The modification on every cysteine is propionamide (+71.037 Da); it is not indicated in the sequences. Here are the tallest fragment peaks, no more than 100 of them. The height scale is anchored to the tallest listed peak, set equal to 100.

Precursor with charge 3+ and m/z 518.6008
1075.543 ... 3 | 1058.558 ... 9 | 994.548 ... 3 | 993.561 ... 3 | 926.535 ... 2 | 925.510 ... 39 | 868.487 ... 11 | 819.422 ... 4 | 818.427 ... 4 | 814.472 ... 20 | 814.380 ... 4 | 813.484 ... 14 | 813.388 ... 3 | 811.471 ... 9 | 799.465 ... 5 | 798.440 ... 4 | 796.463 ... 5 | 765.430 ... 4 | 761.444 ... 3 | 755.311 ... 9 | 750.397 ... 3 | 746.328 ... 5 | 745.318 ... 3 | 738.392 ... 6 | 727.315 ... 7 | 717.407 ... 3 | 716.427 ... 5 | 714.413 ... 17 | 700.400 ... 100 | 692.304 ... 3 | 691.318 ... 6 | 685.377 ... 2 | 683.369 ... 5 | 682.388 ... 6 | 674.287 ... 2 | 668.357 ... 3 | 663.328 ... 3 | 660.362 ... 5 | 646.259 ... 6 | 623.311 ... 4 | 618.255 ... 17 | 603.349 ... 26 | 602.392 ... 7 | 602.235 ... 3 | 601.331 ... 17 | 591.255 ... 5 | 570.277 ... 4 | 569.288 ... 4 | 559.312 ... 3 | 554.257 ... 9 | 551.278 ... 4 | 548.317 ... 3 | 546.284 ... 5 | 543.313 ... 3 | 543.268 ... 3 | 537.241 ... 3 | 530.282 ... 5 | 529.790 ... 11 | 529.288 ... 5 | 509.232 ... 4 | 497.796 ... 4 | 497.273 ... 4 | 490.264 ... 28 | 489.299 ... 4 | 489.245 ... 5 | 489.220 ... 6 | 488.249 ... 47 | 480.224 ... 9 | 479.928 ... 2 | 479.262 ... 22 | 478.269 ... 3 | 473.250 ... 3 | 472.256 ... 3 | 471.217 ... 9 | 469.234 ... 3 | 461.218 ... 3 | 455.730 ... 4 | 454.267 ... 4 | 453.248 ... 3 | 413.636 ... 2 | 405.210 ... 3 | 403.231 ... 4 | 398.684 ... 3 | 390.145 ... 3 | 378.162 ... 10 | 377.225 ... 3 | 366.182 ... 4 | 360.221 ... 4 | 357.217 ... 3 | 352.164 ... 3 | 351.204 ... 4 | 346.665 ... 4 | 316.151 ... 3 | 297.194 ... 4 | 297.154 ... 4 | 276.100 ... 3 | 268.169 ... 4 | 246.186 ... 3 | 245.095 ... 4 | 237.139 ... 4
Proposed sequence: M(+15.99)QNVEHVPLSLDR
Match confidence: high
Mods: oxidation on M1 | Chemical formula: C65H108N20O22S | Monoisotopic mass: 1552.7668 Da | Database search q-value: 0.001 | From protein: Proteasome subunit beta type-1 (PSMB1, P20618) | Protein's organism: Homo sapiens | Precursor neutral mass: 1552.781 Da
Peak identities: y6 = 700.400; y4 = 490.264; y5 = 603.349; b5 = 618.255; b6 2+ = 378.162; b6 = 755.311; internal QNVE = 471.217; b5-CH4SO = 554.257; internal NVEH = 480.224; b6-CH4SO = 691.318; y6-H2O = 682.388; b4 = 489.220; y6-NH3 = 683.369; y7 = 799.465; y3 = 403.231; a4 = 461.218; b2 = 276.100; internal SLD = 316.151; b3 = 390.145; y4-H2O = 472.256

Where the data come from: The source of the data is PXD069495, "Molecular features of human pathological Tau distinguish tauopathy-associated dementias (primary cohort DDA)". This one is from Homo sapiens. Sample conditions: material: cerebral cortex; clinical group: Alzheimer disease; extract: sarkosyl-insoluble fraction. The digesting enzyme was trypsin. Spectra were acquired on timsTOF Pro.